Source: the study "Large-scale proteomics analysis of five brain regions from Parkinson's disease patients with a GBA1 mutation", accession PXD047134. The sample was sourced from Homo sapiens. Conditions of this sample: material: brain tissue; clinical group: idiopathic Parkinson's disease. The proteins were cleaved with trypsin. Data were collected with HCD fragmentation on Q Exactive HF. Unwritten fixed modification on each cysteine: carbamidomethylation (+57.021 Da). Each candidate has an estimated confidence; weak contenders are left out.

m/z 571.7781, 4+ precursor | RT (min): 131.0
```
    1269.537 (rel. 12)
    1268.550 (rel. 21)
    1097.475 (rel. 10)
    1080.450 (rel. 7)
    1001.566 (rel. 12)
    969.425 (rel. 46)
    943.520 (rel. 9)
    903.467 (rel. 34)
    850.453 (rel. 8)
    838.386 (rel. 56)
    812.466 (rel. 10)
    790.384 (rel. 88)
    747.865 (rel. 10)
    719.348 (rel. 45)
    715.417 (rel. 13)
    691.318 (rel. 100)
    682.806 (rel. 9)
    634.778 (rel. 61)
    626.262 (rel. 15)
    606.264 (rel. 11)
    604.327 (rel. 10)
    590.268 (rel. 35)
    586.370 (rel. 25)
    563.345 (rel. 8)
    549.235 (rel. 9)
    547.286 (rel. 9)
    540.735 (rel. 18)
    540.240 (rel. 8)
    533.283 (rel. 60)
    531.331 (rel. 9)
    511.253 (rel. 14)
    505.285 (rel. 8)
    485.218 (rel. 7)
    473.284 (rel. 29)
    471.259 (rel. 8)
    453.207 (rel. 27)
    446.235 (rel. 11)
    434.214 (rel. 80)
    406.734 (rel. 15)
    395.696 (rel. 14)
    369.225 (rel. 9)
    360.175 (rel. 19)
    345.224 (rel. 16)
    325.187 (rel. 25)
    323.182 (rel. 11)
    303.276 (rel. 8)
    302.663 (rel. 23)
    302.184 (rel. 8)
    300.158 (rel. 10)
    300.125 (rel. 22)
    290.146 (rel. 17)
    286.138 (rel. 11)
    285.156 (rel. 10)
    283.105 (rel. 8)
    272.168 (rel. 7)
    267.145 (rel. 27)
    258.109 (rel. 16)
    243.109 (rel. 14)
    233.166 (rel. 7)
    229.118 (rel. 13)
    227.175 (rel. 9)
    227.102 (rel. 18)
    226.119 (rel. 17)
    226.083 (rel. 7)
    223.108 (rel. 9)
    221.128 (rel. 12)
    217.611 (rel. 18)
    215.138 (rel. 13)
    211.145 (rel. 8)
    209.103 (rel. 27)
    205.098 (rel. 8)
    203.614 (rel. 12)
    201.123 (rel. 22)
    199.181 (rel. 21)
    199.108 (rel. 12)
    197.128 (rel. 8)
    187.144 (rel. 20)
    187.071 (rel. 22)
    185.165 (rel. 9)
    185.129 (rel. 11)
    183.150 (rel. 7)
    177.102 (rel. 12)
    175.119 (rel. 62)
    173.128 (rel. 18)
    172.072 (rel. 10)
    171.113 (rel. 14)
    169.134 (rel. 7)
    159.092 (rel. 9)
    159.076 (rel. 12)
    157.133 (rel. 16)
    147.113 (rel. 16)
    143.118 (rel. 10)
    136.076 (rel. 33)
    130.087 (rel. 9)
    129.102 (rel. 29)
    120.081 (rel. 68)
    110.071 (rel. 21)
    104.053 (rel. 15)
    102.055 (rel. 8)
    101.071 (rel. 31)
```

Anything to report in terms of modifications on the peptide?
No, none.

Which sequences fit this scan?
HAPQVADAILGNQMFTHYDR (99%)

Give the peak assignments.
175.119 y1
290.146 y2
453.207 y3
590.268 y4
691.318 y5
838.386 y6
969.425 y7
485.218 y7^2
1097.475 y8
606.264 y9^2
1268.550 y10
634.778 y10^2
747.865 y12^2
209.103 b2
434.214 b4
217.611 b4^2
533.283 b5
267.145 b5^2
302.663 b6^2
719.348 b7
360.175 b7^2
790.384 b8
395.696 b8^2
903.467 b9
1080.450 y8-17
540.240 y8-18^2
540.735 y8-17^2
626.262 y10-17^2
682.806 y11-17^2
505.285 a5
143.118 int(VA-28)
157.133 int(AI-28)
159.076 int(AD-28)
171.113 int(VA)
172.072 int(GN)
185.129 int(AI)
187.071 int(AD)
199.181 int(IL-28)
226.119 int(PQ)
227.175 int(IL)
243.109 int(NQ)
258.109 int(ADA)
285.156 int(LGN)
286.138 int(VAD)
300.158 int(DAI)
325.187 int(PQV)
511.253 int(PQVAD)
101.071 Imm-Q
104.053 Imm-M
110.071 Imm-H
120.081 Imm-F
136.076 Imm-Y

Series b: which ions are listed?
b2, b4, b5, b6, b7, b8 and b9.